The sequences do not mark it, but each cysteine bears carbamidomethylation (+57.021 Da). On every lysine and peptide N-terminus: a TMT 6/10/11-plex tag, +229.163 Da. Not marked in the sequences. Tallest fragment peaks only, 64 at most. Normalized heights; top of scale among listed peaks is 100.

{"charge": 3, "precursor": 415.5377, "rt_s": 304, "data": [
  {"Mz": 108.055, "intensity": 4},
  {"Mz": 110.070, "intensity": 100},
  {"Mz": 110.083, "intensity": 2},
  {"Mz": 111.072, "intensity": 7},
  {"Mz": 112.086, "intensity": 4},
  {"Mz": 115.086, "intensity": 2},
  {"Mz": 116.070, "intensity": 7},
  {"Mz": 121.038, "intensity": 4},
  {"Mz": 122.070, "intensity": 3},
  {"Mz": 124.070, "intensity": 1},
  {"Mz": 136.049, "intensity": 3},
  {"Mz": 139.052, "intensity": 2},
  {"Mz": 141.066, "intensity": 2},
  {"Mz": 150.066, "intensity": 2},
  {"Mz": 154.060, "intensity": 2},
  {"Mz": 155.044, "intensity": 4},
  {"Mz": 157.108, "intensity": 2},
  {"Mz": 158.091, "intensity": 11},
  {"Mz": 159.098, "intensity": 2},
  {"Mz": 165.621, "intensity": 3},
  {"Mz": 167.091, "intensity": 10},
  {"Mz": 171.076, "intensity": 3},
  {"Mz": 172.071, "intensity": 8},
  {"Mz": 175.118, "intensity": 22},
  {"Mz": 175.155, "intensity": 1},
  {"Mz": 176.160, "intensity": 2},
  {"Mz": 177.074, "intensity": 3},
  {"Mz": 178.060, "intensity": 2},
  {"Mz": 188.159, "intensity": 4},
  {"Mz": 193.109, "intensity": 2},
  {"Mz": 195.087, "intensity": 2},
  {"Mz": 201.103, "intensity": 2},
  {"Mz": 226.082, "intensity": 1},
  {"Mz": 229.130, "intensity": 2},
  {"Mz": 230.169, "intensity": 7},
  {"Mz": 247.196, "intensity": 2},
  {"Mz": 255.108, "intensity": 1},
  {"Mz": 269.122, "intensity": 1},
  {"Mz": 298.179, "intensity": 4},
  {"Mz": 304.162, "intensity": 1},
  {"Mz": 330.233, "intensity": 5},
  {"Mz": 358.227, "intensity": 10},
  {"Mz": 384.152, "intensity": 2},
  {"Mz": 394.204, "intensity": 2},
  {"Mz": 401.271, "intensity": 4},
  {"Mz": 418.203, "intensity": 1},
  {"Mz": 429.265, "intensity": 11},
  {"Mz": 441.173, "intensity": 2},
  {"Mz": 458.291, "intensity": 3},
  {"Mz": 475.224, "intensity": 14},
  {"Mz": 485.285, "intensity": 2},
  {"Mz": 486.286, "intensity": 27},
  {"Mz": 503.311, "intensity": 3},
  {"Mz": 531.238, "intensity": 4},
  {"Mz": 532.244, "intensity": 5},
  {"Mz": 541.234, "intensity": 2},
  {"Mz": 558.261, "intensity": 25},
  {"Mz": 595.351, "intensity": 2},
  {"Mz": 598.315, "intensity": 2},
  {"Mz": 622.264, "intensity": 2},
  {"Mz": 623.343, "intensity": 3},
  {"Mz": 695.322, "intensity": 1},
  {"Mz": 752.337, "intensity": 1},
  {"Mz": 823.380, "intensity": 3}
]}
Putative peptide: QAGHM(ox)GNER [99%]
Chemical formula: C46[13C]4H82N17[15N]O17S
Precursor mass error: -1.4 ppm
Share of listed intensity explained: 74%
Bond coverage: 8 of 8
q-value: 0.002
Measured neutral mass: 1243.591 Da
Residues the ladder does not order: none
Ions assigned:
175.118,y1
304.162,y2
418.203,y3
475.224,y4
622.264,y5
358.227,b1
429.265,b2
486.286,b3
623.343,b4
157.108,y1-H2O
158.091,y1-NH3
558.261,y5-CH4SO
695.322,y6-CH4SO
752.337,y7-CH4SO
823.380,y8-CH4SO
330.233,a1
401.271,a2
458.291,a3
595.351,a4
394.204,parent-CH4SO 3+
167.091,internal GH-CO
172.071,internal GN
195.087,internal GH
110.070,immonium H
112.086,immonium R-NH3
230.169,intact tag

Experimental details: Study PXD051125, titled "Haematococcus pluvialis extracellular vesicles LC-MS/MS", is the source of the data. Experimental condition: organism: Haematococcus pluvialis; material: extracellular vesicles from culture medium; treatment: high light (350 µmol/m2/s) and sodium acetate (45 mM) stress; extract: exosome protein extraction kit, tryptic peptides; method: TMT labelling, HPLC fractionation, LC-MS/MS. The digestion used trypsin.